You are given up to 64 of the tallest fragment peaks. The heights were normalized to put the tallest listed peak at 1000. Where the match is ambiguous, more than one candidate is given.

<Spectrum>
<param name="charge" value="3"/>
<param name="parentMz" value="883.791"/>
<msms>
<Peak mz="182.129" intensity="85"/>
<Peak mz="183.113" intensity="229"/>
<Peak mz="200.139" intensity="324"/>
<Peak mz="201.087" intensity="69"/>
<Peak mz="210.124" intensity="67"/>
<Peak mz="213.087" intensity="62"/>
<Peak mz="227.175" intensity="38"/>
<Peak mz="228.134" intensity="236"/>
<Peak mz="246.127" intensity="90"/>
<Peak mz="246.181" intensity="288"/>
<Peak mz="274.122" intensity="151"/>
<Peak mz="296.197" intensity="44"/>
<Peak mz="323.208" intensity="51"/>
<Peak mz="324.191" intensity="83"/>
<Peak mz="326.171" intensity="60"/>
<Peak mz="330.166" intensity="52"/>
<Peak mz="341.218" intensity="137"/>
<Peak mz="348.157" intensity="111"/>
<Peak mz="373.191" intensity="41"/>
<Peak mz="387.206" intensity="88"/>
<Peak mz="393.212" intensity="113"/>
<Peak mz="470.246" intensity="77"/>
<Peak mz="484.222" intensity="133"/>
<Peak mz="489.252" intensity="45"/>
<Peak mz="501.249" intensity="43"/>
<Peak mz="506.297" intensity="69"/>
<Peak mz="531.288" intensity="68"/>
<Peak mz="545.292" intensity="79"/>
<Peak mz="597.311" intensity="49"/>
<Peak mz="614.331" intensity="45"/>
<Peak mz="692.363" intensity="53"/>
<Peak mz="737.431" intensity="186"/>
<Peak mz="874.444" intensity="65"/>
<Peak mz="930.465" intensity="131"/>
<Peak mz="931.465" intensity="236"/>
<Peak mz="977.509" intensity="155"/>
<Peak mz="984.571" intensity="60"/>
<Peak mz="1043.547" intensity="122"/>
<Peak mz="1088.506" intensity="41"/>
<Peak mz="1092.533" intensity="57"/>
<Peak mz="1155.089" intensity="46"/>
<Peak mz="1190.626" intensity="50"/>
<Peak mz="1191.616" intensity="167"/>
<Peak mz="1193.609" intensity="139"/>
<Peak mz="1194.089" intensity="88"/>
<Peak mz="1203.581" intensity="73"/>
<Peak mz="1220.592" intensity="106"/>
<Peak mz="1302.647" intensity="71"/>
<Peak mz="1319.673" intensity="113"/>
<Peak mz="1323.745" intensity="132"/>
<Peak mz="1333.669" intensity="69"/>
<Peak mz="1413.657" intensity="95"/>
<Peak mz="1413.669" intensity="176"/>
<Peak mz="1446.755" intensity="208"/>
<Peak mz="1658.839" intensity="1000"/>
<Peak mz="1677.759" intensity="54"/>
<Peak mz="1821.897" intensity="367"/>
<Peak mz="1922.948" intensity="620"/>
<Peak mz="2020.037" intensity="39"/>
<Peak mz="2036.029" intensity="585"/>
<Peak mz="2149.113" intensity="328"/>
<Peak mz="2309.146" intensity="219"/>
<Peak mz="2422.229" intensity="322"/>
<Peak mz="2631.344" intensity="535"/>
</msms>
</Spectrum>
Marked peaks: 200.139 a2 | 210.124 b2-H2O | 213.087 internal PD | 227.175 internal LL | 228.134 b2 | 246.127 internal LC[Carbamidomethyl]-CO | 246.181 y2 | 274.122 internal LC[Carbamidomethyl] | 323.208 b3-H2O | 324.191 b3-NH3 | 326.171 internal PDL | 341.218 b3 | 373.191 internal VLC[Carbamidomethyl] | 387.206 internal LC[Carbamidomethyl]L | 484.222 b4-NH3 | 489.252 y8^2 | 501.249 b4 | 545.292 y5 | 597.311 b5-NH3 | 614.331 b5 | 692.363 y6 | 977.509 y8 | 1092.533 y9 | 1194.089 b20-NH3^2 | 1220.592 y10 | 1333.669 y11 | 1446.755 y12 | 1658.839 y14 | 1821.897 y15 | 1922.948 y16 | 2036.029 y17 | 2149.113 y18 | 2309.146 y19 | 2422.229 y20
Best candidate: QVLC[Carbamidomethyl]LLTYPDLLQDERFPSDVK
Chance of being right: 0.99
Modifications: carbamidomethylation on C4 | Theoretical neutral mass: 2648.3520 Da | Matched intensity: 65% | Cleavages seen: 15 of 21 | Taxon: Nematostella vectensis | Observed mass: 2648.351 Da

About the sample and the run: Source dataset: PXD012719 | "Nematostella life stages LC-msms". The sample analysed here came from Nematostella vectensis. enzyme=trypsin. Instrument: Q Exactive. Charge deconvolution was applied to those fragments whose charge was readable.